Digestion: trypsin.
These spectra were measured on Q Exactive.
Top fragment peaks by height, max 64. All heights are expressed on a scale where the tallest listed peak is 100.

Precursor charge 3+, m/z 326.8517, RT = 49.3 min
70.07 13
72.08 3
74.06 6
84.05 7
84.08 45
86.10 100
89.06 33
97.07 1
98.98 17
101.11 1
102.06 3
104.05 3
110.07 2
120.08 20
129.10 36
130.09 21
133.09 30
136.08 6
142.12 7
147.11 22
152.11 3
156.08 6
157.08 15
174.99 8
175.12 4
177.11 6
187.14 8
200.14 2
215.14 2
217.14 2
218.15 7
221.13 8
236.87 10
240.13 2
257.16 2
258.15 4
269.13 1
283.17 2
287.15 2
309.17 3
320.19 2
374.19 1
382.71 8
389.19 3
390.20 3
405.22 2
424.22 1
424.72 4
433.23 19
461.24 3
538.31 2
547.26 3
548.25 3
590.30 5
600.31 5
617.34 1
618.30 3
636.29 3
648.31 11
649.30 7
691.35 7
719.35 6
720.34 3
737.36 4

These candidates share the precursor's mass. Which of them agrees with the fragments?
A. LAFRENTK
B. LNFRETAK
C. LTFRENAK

C, namely LTFRENAK. b and y ions matched in the spectrum: 4 for A, 4 for B and 8 for C.

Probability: 99%
Assigned peaks:
86.10: imm L/I
84.08: imm K-NH3
129.10: y1-H2O
147.11: y1
130.09: y1-NH3
120.08: imm F
433.23: y7^2
382.71: y6^2
187.14: a2
84.05: imm E-H2O
218.15: y2
74.06: y1^2
600.31: y5-NH3
424.72: y7-NH3^2
461.24: y4
547.26: FREN internal
102.06: imm E
200.14: y2-H2O
405.22: TFR internal
215.14: b2
617.34: y5
374.19: y6-NH3^2
101.11: imm K
424.22: y7-H2O^2